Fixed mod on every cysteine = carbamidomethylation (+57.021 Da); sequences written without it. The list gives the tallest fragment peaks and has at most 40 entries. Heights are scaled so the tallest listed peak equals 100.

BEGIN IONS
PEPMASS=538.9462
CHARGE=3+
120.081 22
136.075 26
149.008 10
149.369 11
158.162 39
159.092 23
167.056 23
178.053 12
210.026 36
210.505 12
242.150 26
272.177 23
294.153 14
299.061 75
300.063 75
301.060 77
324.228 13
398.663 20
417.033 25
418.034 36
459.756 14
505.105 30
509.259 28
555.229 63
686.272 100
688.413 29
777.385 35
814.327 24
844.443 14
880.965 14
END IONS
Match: GHVLPLALQMYGCR
Confidence in the match: very likely, 90%
Also possible: nothing close
Chemical formula: C71H115N21O18S2; Error: -0.2 ppm; Intensity explained: 28%; Backbone bonds with an ion: 5 of 13; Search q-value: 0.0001; Neutral mass: 1613.817 Da; Stretches of unproven order: G1-V3, L4-A7, Y11-R14
Peak labels:
136.075,imm. Y
294.153,b3
324.228,int LPL
555.229,y4
686.272,y5
688.413,b7
814.327,y6

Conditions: The sample under study is from Homo sapiens. The sample: strain: HEK293; material: nuclear extract; extract: biotinylated RNA oligonucleotide pull-down. Proteins were digested with trypsin. For these measurements the instrument was Q Exactive. The software merged each recognised isotope cluster into one peak at charge 1.